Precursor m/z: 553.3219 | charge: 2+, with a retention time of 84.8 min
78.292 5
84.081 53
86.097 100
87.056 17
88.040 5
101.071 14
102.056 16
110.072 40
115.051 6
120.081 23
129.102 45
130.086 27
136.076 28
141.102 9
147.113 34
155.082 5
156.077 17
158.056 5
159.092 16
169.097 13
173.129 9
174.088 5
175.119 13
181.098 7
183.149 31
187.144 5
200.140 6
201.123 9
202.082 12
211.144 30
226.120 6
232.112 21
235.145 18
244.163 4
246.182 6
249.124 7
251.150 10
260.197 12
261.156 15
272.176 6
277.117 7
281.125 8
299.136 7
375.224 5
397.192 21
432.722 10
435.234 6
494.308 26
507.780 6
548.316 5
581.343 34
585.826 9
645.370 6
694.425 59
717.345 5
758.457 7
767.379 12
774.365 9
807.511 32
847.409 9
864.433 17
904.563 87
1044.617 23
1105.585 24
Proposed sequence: [+43.0058]-GTPLISPHIK
How sure: probable, 85%
Calculated mass: 1104.6291 Da | Error: +0.1 ppm | Bond coverage: 7 of 9 | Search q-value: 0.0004 | Protein: Fatty acid synthase (Fasn, P12785) | Location: 826-835
Labelled peaks: 86.097 is L/I immonium, 904.563 is y8, 694.425 is y6, 84.081 is K-NH3 immonium, 129.102 is y1-H2O, 110.072 is H immonium, 581.343 is y5, 147.113 is y1, 807.511 is y7, 183.149 is internal PL-CO, 211.144 is internal PL, 130.086 is y1-NH3, 494.308 is y4, 202.082 is b2, 260.197 is y2, 251.150 is internal HI, 173.129 is internal IS-CO, 201.123 is internal IS, 281.125 is b3-H2O, 299.136 is b3, 645.370 is internal PLISPH, 435.234 is internal ISPH, 174.088 is a2

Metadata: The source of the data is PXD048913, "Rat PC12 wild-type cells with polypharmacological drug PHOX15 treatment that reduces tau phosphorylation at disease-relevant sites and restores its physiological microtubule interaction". The sample was sourced from Rattus norvegicus. NGF-differentiated PC12 cells were lysed in 8 M urea, reduced, alkylated and digested with trypsin/Lys-C; phosphopeptides were enriched with TiO2. Nano-LC on a PepMap C18 column, 180 min gradient, Q Exactive, label-free quantification. Digestion was done with trypsin. Spectra were acquired on Q Exactive.